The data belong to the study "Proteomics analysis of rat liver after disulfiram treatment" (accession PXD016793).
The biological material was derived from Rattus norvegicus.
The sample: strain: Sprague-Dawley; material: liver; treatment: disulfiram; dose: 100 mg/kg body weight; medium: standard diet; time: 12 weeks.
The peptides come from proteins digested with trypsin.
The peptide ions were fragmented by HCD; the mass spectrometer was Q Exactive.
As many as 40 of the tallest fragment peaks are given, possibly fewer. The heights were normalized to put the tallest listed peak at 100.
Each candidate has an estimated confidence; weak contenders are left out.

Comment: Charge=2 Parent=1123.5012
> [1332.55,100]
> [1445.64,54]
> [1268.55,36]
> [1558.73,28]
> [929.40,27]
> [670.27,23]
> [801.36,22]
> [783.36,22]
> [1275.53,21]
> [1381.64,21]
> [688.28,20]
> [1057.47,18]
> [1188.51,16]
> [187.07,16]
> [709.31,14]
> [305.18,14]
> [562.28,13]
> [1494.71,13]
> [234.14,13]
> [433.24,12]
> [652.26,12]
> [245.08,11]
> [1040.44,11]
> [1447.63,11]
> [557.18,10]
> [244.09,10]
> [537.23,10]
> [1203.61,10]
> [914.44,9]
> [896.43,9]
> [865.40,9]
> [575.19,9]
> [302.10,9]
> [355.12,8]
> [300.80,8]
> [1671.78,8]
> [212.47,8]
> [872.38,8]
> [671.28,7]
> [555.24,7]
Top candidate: DEGEGSLLLGSMQGYM[Oxidation]EQASK
Confidence: very strong
Mods: oxidation on M16 | Theoretical neutral mass: 2244.9879 Da | Mass error: -0.0 ppm | Explained intensity: 84% | Bond coverage: 16 of 20 | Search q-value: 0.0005 | Protein: Apolipoprotein C-III (Apoc3, P06759) | Residues: 21-41 | Species: Rattus norvegicus | Measured neutral mass: 2244.988 Da | Specificity: one end was not made by the enzyme | Residues whose order the peaks leave open: D1-E2, E4-S6, S20-K21
What each peak is: 187.07: internal EG, 234.14: y2, 244.09: internal GEG, 245.08: b2, 302.10: b3, 305.18: y3, 433.24: y4, 557.18: b6-H2O, 562.28: y5, 575.19: b6, 670.27: b7-H2O, 688.28: b7, 709.31: y6, 783.36: b8-H2O, 801.36: b8, 872.38: y7, 896.43: b9-H2O, 914.44: b9, 929.40: y8, 1040.44: y9-NH3, 1057.47: y9, 1188.51: y10, 1268.55: y12-CH4SO, 1275.53: y11, 1332.55: y12, 1381.64: y13-CH4SO, 1445.64: y13, 1558.73: y14